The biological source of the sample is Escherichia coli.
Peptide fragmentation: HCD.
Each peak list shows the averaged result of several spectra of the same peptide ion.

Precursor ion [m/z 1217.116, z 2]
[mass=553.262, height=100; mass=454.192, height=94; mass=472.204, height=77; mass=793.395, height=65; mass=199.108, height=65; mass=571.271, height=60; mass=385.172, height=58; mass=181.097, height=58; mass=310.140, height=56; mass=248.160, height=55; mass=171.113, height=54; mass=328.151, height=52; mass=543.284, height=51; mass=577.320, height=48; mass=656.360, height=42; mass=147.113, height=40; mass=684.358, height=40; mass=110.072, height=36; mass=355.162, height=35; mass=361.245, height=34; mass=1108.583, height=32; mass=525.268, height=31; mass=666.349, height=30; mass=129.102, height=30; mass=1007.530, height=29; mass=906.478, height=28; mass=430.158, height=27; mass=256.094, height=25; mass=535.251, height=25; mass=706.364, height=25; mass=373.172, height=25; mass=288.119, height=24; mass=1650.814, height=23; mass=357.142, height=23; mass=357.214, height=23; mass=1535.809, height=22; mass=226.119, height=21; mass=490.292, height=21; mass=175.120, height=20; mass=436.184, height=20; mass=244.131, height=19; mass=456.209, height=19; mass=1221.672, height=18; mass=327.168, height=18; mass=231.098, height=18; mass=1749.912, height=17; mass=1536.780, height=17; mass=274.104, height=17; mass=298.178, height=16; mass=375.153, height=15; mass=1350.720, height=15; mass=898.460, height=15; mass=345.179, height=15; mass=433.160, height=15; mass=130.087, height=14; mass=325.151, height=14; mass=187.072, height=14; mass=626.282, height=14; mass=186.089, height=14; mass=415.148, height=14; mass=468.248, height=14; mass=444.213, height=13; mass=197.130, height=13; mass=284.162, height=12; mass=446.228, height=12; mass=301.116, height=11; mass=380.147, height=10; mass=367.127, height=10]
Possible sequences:
* PTEGSVLVDGQELTTLSESELTK (99%)
Modifications: none
Cleavages seen: 20 of 22
Protein: Methionine import ATP-binding protein MetN (metN, P30750)
Protein positions: 57-79
Explained peaks:
- y(1)-H2O, 129.102
- y(1)-NH3, 130.087
- y(1), 147.113
- a(2), 171.113
- b(2)-H2O, 181.097
- int. GQ, 186.089
- int. EG, 187.072
- b(2), 199.108
- int. GSV-H2O, 226.119
- int. TE, 231.098
- int. GSV, 244.131
- y(2), 248.160
- int. EGS-H2O, 256.094
- int. EGS, 274.104
- int. TEG, 288.119
- int. DGQ, 301.116
- b(3)-H2O, 310.140
- b(3), 328.151
- int. GSVL, 357.214
- y(3), 361.245
- int. EGSV, 373.172
- int. TEGS, 375.153
- b(4), 385.172
- int. DGQE, 430.158
- int. SESE, 433.160
- a(5), 444.213
- b(5)-H2O, 454.192
- b(5), 472.204
- y(4), 490.292
- a(6), 543.284
- b(6)-H2O, 553.262
- b(6), 571.271
- y(5), 577.320
- a(7), 656.360
- b(7)-H2O, 666.349
- b(7), 684.358
- y(6), 706.364
- y(7), 793.395
- b(9), 898.460
- y(8), 906.478
- y(9), 1007.530
- y(10), 1108.583
- y(11), 1221.672
- y(12), 1350.720
- y(15), 1650.814